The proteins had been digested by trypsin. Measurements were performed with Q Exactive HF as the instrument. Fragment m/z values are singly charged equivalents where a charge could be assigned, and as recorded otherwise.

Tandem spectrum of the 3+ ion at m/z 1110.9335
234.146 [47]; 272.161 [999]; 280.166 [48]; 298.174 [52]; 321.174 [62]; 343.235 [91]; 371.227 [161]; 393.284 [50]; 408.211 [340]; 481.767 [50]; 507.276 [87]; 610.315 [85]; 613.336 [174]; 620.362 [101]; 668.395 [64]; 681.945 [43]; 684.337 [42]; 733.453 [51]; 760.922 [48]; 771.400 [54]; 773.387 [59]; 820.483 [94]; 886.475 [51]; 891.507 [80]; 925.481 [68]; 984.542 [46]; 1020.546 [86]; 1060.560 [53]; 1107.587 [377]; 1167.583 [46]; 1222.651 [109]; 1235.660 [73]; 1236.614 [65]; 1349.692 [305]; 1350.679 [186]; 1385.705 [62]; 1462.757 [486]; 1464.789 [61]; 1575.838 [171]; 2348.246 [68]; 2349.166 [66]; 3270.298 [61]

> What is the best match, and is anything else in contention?
SIAVPLSPAFPAAELQYILNQSEASLLVSSSK (firm)

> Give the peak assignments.
234.146 is y2, 321.174 is y3, 408.211 is y4, 507.276 is y5, 620.362 is y6, 733.453 is y7, 820.483 is y8, 891.507 is y9, 1020.546 is y10, 1107.587 is y11, 1235.660 is y12, 1349.692 is y13, 1462.757 is y14, 1575.838 is y15, 2348.246 is y22, 272.161 is b3, 371.227 is b4, 668.395 is b7, 1464.789 is b15, 925.481 is y17-NH3^2, 343.235 is a4, 280.166 is PLS-H2O internal, 298.174 is PLS internal, 610.315 is PAAELQ internal, 613.336 is PLSPAF internal

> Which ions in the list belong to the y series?
y2, y3, y4, y5, y6, y7, y8, y9, y10, y11, y12, y13, y14, y15 and y22.